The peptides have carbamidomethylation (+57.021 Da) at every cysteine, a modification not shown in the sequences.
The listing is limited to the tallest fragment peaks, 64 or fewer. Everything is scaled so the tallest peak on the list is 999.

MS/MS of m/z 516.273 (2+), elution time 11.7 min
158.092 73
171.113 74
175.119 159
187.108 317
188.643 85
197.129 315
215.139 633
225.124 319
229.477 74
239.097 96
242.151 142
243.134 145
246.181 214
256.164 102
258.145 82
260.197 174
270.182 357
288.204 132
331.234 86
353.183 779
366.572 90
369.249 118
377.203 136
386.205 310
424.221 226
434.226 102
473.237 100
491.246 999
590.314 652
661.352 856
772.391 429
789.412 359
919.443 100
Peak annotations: 377.203 y3, 434.226 y4, 491.246 y5, 590.314 y6, 661.352 y7, 789.412 y8, 243.134 b2, 258.145 y2-H2O, 473.237 y5-H2O, 772.391 y8-NH3, 386.205 y8-H2O^2, 225.124 b2-H2O, 353.183 b3-H2O, 424.221 b4-H2O, 215.139 a2, 171.113 internal AV, 242.151 internal LQ
ID: ELQAVGGTEK
Probability: 99%
Other candidates: n/a
Modifications: none | Intensity explained: 72% | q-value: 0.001 | Observed mass: 1030.531 Da | Order not fixed by the main ion series: E1-L2, T8-K10

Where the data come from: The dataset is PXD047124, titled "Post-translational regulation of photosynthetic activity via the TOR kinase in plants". Source species: Nicotiana benthamiana. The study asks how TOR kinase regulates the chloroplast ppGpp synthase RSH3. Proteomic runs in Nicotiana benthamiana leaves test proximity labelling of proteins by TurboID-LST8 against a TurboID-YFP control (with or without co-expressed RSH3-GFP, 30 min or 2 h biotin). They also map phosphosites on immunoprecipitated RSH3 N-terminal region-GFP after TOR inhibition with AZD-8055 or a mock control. The sample: material: leaf; treatment: biotin labelling; extract: streptavidin enrichment of biotinylated proteins. The proteins underwent trypsin digestion. Spectra were acquired by HCD fragmentation; the instrument was Q Exactive.